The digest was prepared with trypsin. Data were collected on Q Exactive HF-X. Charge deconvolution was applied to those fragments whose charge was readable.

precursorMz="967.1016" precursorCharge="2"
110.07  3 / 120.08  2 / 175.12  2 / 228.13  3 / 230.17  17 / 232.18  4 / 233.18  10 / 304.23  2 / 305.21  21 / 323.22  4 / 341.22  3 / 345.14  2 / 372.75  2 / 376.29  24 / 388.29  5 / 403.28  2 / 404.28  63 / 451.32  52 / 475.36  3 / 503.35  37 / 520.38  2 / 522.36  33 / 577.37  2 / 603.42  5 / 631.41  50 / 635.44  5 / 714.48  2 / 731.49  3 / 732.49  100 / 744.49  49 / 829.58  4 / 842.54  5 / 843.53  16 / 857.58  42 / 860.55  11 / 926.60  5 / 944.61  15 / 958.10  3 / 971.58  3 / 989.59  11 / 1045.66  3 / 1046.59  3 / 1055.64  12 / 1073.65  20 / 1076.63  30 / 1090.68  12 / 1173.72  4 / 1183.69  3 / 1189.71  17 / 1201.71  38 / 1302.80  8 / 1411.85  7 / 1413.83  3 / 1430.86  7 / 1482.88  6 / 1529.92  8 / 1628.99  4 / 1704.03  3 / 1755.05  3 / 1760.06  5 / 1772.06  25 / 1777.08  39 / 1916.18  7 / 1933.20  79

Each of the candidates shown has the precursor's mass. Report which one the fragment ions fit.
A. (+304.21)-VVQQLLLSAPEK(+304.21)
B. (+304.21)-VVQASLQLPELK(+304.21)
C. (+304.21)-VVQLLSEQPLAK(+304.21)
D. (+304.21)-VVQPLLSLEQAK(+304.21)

(+304.21)-VVQLLSEQPLAK(+304.21), listed as C.

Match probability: 99%
Ion assignments: 228.13 -> int. VQ | 305.21 -> intact tag | 341.22 -> int. VQL | 345.14 -> int. SEQ | 376.29 -> a1 | 404.28 -> b1 | 451.32 -> y1 | 475.36 -> a2 | 503.35 -> b2 | 522.36 -> y2 | 603.42 -> a3 | 631.41 -> b3 | 635.44 -> y3 | 714.48 -> y4-H2O | 732.49 -> y4 | 744.49 -> b4 | 829.58 -> a5 | 843.53 -> y5-NH3 | 857.58 -> b5 | 860.55 -> y5 | 926.60 -> b6-H2O | 944.61 -> b6 | 958.10 -> parent-H2O 2+ | 971.58 -> y6-H2O | 989.59 -> y6 | 1045.66 -> a7 | 1055.64 -> b7-H2O | 1073.65 -> b7 | 1076.63 -> y7 | 1173.72 -> a8 | 1183.69 -> b8-H2O | 1189.71 -> y8 | 1201.71 -> b8 | 1302.80 -> y9 | 1411.85 -> b10 | 1413.83 -> y10-NH3 | 1430.86 -> y10 | 1482.88 -> b11 | 1529.92 -> y11 | 1933.20 -> parent